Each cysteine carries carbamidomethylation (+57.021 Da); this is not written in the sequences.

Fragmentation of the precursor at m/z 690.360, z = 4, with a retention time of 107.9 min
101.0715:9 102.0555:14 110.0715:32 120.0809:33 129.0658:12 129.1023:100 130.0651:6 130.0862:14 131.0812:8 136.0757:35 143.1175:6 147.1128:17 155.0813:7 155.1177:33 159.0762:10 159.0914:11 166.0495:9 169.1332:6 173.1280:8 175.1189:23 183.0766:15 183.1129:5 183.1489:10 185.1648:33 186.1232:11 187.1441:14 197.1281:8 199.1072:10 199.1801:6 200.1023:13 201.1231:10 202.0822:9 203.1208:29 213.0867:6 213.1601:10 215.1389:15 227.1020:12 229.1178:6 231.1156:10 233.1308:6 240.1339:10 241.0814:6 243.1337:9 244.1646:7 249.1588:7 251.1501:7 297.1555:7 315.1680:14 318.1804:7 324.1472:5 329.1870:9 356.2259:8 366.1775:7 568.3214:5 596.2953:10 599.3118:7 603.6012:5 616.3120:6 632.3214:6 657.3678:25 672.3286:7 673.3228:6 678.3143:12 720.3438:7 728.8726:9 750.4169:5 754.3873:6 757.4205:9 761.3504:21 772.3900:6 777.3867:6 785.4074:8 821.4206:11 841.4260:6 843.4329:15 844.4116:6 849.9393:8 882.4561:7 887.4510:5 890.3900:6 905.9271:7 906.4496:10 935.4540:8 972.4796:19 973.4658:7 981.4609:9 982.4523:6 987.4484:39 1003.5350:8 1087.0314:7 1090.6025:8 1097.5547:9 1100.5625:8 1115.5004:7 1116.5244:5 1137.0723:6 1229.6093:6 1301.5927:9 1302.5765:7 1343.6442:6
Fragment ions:
147.1128 → y1
657.3678 → y6
329.1870 → y6(2+)
772.3900 → y7
843.4329 → y8
972.4796 → y9
1100.5625 → y10
1229.6093 → y11
1343.6442 → y12
672.3286 → y12(2+)
728.8726 → y13(2+)
785.4074 → y14(2+)
849.9393 → y15(2+)
1087.0314 → y19(2+)
231.1156 → b2
129.1023 → y1-H2O
130.0862 → y1-NH3
186.1232 → y2-H2O
754.3873 → y7-H2O
841.4260 → y15-NH3(2+)
568.3214 → b6-H2O
821.4206 → b15-NH3(2+)
203.1208 → a2
102.0555 → Imm-E
Putative IDs:
1. VMAGKVEMTLEILNEKEADERPAGK: 99%
Formula: C117H200N32O40S2; Theoretical neutral mass: 2757.4041 Da; Taxon: Homo sapiens; Neutral mass: 2757.411 Da

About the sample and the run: The biological source of the sample is Homo sapiens. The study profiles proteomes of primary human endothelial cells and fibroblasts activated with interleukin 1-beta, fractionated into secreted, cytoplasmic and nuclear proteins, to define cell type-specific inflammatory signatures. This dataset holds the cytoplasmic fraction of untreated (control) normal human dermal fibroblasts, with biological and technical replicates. Sample details: material: primary fibroblasts; treatment: untreated control; extract: cytoplasmic fraction; method: LC-MS/MS data-dependent, Q Exactive, label-free. Protein cleavage by trypsin. Fragmented using HCD.